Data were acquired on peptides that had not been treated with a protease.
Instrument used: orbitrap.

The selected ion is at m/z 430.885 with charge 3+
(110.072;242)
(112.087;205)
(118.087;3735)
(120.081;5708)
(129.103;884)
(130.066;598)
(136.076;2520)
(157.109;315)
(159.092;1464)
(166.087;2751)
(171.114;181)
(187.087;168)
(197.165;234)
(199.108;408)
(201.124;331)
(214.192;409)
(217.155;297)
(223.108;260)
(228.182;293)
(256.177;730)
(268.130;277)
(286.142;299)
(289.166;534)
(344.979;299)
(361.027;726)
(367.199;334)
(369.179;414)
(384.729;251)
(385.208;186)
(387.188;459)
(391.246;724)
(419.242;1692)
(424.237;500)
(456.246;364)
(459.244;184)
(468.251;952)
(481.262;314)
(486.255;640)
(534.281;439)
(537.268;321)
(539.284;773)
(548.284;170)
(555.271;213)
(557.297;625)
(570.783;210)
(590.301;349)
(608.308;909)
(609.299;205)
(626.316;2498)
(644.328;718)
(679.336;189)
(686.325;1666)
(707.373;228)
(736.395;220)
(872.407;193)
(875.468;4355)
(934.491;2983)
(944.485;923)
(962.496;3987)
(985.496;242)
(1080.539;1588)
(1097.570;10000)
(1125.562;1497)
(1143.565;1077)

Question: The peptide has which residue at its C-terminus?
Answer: Phenylalanine, symbol F.

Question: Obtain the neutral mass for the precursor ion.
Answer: Computed: 1289.633 Da. Method: (m/z − 1.00728) × 3.

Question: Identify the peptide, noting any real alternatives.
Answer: RVYWNRSYF
Confidence: confident

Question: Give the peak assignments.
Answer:
mz,ion
166.09,y1
686.33,y5
872.41,y6
256.18,b2
419.24,b3
875.47,b6
962.50,b7
1125.56,b8
944.49,b7-H2O
228.18,a2
391.25,a3
1097.57,a8
112.09,imm. R-NH3
120.08,imm. F
136.08,imm. Y
159.09,imm. W

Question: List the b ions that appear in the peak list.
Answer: b2, b3, b6, b7 and b8.

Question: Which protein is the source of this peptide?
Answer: Probable C-mannosyltransferase DPY19L4 (DPY19L4, Q7Z388), residues 703 to 711.